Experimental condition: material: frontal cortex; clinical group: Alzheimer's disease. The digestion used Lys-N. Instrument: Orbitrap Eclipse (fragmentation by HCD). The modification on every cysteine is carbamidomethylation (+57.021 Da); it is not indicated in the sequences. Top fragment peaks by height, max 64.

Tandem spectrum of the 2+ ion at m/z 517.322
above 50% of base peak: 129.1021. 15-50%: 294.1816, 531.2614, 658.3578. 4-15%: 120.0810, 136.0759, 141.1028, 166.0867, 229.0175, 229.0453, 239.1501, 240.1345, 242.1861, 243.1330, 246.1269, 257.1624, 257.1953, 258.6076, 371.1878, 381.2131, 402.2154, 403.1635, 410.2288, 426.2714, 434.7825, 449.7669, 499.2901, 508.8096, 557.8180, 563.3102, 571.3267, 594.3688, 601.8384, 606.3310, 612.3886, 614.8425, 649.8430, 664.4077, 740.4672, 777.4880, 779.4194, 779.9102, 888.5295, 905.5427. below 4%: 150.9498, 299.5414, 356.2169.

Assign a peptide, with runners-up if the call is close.
KQIEIKKF
Match probability: 98%
Competing matches: n/a

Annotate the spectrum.
| m/z | ion |
|---|---|
| 120.0810 | imm(F) |
| 166.0867 | y(1)+ |
| 239.1501 | b(2)-H2O+ |
| 240.1345 | b(2)-NH3+ |
| 257.1624 | b(2)+ |
| 294.1816 | y(2)+ |
| 356.2169 | int(IEI) |
| 426.2714 | b(7)-NH3++ |
| 434.7825 | b(7)++ |
| 499.2901 | b(4)+ |
| 508.8096 | prec-NH3++ |
| 594.3688 | b(5)-H2O+ |
| 664.4077 | y(5)+ |
| 740.4672 | b(6)+ |
| 777.4880 | y(6)+ |
| 888.5295 | y(7)-NH3+ |
| 905.5427 | y(7)+ |

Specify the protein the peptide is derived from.
Gap junction alpha-1 protein (GJA1, P17302), residues 128 to 135.